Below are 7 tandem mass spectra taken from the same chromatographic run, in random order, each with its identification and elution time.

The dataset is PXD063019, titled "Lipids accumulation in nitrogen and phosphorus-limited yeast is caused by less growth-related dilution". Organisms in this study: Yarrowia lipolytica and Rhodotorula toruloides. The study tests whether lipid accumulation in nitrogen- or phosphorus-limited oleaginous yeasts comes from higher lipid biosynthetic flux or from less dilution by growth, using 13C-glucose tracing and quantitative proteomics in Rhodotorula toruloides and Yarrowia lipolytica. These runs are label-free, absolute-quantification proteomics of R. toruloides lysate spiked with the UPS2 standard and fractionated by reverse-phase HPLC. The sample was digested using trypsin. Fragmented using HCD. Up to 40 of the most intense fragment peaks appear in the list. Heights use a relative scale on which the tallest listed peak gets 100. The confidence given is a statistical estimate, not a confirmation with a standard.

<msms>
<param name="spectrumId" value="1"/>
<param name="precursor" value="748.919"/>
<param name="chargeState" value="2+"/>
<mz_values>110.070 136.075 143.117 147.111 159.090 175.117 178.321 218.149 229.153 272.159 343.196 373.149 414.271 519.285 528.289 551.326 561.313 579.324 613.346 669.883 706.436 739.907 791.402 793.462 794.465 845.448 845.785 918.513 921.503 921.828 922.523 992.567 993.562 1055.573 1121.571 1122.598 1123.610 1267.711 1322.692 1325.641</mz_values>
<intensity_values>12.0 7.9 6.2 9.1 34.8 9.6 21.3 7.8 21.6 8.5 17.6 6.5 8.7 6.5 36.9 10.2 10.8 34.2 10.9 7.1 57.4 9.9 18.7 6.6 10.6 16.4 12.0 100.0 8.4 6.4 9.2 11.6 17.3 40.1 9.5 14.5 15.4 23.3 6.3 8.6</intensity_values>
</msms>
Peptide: TGLAVHPDPLHALR
Estimated confidence: 99%
Lower-ranked matches: none
Ions assigned:
110.07	imm H
175.12	y(1)
272.16	b(3)
343.20	b(4)
519.29	y(9)-H2O 2+
528.29	y(9) 2+
551.33	a(6)
561.31	b(6)-H2O
579.32	b(6)
613.35	y(11) 2+
669.88	y(12) 2+
706.44	y(6)
739.91	p-H2O 2+
791.40	b(8)
918.51	y(8)
1055.57	y(9)
Retention time: 67.3 min

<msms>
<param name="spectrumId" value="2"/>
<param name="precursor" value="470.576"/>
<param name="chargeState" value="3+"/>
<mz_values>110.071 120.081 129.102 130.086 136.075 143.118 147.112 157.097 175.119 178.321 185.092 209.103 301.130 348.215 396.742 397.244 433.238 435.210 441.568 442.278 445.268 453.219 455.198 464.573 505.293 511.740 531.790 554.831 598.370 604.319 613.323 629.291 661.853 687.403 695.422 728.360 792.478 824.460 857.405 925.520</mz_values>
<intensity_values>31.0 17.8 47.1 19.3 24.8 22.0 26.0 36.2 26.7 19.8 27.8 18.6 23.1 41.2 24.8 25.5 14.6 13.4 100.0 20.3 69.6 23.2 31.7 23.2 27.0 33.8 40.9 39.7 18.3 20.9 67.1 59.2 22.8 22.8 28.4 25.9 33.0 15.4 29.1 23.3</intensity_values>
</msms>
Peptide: SPYHTHADLLQK
Estimated confidence: 99%
Lower-ranked matches: none
Ions assigned:
110.07	imm H
129.10	y(1)-H2O
130.09	y(1)-NH3
136.08	imm Y
147.11	y(1)
157.10	a(2)
185.09	b(2)
441.57	y(11) 3+
455.20	b(8) 2+
464.57	p-H2O 3+
511.74	b(9) 2+
531.79	y(9) 2+
604.32	y(10)-H2O 2+
613.32	y(10) 2+
661.85	y(11) 2+
687.40	y(6)
824.46	y(7)
925.52	y(8)
Retention time: 40.0 min

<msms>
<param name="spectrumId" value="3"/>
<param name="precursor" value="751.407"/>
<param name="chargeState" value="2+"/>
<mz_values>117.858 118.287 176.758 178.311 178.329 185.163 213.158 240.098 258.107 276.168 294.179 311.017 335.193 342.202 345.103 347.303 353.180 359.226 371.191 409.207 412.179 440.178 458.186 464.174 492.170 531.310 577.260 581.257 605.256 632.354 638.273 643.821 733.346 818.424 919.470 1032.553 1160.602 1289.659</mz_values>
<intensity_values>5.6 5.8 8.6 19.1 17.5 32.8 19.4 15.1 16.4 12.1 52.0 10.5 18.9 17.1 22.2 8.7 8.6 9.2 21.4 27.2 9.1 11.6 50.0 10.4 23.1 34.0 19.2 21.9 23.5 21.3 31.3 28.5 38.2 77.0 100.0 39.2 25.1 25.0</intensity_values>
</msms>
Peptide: VLEQLTGQ[+0.9840]TPVTSK
Estimated confidence: 98%
Lower-ranked matches: none
Ions assigned:
185.16	a(2)
213.16	b(2)
240.10	int EQ-H2O
258.11	int EQ
335.19	y(3)
342.20	b(3)
353.18	int LEQ-H2O
371.19	int LEQ
531.31	y(5)
632.35	y(6)
818.42	y(8)
919.47	y(9)
1032.55	y(10)
1160.60	y(11)
1289.66	y(12)
Retention time: 50.6 min

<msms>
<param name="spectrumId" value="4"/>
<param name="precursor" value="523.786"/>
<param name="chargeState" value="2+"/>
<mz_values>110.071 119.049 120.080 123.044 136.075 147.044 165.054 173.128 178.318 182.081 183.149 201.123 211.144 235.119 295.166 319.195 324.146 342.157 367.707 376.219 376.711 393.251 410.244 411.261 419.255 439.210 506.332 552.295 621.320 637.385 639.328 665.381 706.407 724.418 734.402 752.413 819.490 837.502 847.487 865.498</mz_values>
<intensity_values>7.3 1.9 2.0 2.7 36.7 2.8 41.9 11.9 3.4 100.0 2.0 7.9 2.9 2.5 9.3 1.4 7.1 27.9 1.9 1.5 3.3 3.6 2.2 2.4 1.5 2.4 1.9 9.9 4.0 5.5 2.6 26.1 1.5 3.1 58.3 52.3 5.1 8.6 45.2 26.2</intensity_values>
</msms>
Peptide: GFHPLISIY
Estimated confidence: 99%
Lower-ranked matches: none
Ions assigned:
110.07	imm H
120.08	imm F
136.08	imm Y
173.13	int IS-CO
182.08	y(1)
183.15	int PL-CO
201.12	int IS
211.14	int PL
235.12	int HP
295.17	y(2)
324.15	b(3)-H2O
342.16	b(3)
367.71	b(7)-H2O 2+
376.71	b(7) 2+
411.26	int PLIS
439.21	b(4)
552.30	b(5)
637.39	a(6)
665.38	b(6)
724.42	a(7)
734.40	b(7)-H2O
752.41	b(7)
837.50	a(8)
847.49	b(8)-H2O
865.50	b(8)
Retention time: 75.3 min

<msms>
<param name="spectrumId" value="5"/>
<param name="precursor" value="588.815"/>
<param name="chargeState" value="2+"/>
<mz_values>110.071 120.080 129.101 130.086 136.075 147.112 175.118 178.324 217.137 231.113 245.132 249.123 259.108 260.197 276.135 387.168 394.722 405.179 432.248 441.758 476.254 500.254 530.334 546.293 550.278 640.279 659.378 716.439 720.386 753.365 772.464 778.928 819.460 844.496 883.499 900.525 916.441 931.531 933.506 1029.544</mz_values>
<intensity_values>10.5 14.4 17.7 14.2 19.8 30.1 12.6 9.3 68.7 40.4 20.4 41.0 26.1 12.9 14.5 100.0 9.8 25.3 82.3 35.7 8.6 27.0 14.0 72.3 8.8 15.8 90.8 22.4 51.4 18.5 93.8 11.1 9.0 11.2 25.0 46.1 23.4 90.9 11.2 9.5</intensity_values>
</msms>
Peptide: EFQLLNPSTK
Estimated confidence: 99%
Lower-ranked matches: none
Ions assigned:
120.08	imm F
130.09	y(1)-NH3
147.11	y(1)
249.12	a(2)
259.11	b(2)-H2O
276.14	int FQ
387.17	b(3)-H2O
405.18	b(3)
432.25	y(4)
441.76	y(8)-H2O 2+
500.25	b(4)-H2O
546.29	y(5)
659.38	y(6)
772.46	y(7)
883.50	y(8)-NH3
900.53	y(8)
Retention time: 57.3 min

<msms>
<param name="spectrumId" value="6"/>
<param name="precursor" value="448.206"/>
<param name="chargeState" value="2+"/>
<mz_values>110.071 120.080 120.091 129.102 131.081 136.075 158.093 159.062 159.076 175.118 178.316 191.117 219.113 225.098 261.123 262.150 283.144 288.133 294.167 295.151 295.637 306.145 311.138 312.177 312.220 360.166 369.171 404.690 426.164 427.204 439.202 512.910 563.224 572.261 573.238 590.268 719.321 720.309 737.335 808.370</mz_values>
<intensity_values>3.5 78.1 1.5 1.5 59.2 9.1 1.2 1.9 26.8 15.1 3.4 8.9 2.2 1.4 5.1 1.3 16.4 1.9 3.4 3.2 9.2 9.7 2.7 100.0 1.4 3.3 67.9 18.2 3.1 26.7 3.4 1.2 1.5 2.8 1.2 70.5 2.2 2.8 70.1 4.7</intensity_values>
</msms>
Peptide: SAFYDHR
Estimated confidence: 99%
Lower-ranked matches: none
Ions assigned:
110.07	imm H
120.08	imm F
131.08	a(2)
136.08	imm Y
158.09	y(1)-NH3
159.08	b(2)
175.12	y(1)
191.12	int AF-CO
219.11	int AF
283.14	int FY-CO
288.13	b(3)-H2O
294.17	y(2)-H2O
295.15	y(2)-NH3
295.64	y(4) 2+
306.15	b(3)
311.14	int FY
312.18	y(2)
360.17	y(5)-H2O 2+
369.17	y(5) 2+
404.69	y(6) 2+
426.16	int FYD
427.20	y(3)
439.20	p-H2O 2+
563.22	int FYDH
572.26	y(4)-H2O
573.24	y(4)-NH3
590.27	y(4)
719.32	y(5)-H2O
720.31	y(5)-NH3
737.34	y(5)
808.37	y(6)
Retention time: 19.5 min

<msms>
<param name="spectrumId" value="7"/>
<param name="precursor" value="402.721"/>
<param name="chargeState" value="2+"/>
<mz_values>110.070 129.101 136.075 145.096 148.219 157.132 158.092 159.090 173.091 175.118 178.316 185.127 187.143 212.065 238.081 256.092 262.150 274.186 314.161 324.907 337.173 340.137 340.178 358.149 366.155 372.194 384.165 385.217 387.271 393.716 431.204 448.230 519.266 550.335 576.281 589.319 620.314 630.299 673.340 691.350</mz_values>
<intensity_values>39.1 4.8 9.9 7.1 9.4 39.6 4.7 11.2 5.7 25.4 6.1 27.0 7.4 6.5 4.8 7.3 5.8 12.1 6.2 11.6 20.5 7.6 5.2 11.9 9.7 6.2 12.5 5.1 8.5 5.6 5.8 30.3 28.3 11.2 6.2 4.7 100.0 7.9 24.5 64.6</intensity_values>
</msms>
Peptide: IATAWSR
Estimated confidence: 99%
Lower-ranked matches: none
Ions assigned:
145.10	int AT-CO
157.13	a(2)
158.09	y(1)-NH3
159.09	imm W
173.09	int AT
175.12	y(1)
185.13	b(2)
262.15	y(2)
337.17	y(6)-H2O 2+
393.72	p-H2O 2+
431.20	y(3)-NH3
448.23	y(3)
519.27	y(4)
620.31	y(5)
673.34	y(6)-H2O
691.35	y(6)
Retention time: 31.8 min